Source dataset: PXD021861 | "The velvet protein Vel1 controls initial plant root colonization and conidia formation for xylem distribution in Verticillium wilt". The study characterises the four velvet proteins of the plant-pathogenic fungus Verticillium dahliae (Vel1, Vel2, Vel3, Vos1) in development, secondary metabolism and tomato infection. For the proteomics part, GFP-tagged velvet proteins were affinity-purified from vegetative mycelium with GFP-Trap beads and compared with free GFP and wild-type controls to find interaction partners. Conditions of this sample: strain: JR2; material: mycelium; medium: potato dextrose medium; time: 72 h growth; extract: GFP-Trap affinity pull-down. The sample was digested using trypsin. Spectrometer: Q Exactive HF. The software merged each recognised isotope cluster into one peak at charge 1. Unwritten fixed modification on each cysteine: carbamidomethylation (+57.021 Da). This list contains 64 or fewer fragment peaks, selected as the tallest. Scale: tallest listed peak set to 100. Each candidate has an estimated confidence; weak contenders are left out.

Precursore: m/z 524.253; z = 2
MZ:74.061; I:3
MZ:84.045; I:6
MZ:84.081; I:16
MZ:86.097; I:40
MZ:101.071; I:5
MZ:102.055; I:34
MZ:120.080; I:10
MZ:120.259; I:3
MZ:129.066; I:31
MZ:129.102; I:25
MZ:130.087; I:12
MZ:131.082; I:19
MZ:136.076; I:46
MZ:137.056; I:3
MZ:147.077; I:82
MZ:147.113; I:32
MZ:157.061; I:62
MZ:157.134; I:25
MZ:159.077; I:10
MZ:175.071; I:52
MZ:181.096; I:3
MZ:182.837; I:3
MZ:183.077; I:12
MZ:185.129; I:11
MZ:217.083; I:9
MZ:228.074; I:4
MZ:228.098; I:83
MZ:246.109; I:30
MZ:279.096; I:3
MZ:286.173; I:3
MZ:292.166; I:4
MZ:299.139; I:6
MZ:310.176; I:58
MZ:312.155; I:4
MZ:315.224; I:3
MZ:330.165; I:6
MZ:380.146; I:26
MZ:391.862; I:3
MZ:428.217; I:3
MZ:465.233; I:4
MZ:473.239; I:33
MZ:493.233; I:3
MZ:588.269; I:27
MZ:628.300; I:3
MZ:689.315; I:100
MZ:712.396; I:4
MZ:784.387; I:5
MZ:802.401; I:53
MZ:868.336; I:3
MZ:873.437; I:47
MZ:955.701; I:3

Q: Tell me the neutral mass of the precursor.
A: Take the m/z, subtract 1.00728, multiply what remains by 2, and you get 1046.491 Da.

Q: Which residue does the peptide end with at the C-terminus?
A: K, lysine.

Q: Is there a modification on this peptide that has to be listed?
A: None to report.

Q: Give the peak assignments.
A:
- 147.113: y1
- 310.176: y2
- 473.239: y3
- 588.269: y4
- 689.315: y5
- 802.401: y6
- 873.437: y7
- 175.071: b2
- 246.109: b3
- 129.102: y1-H2O
- 130.087: y1-NH3
- 292.166: y2-H2O
- 784.387: y6-H2O
- 428.217: y7-H2O(2+)
- 157.061: b2-H2O
- 228.098: b3-H2O
- 147.077: a2
- 131.082: internal-SA-CO
- 157.134: internal-AL-CO
- 159.077: internal-SA
- 185.129: internal-AL
- 217.083: internal-TD
- 279.096: internal-DY
- 312.155: internal-LTD-H2O
- 330.165: internal-LTD
- 380.146: internal-TDY
- 493.233: internal-LTDY
- 74.061: Imm-T
- 84.081: Imm-K-NH3
- 86.097: Imm-L/I
- 136.076: Imm-Y

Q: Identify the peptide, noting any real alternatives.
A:
  SSALTDYYK (very strong, 99%)

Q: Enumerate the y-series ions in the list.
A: y1, y2, y3, y4, y5, y6 and y7.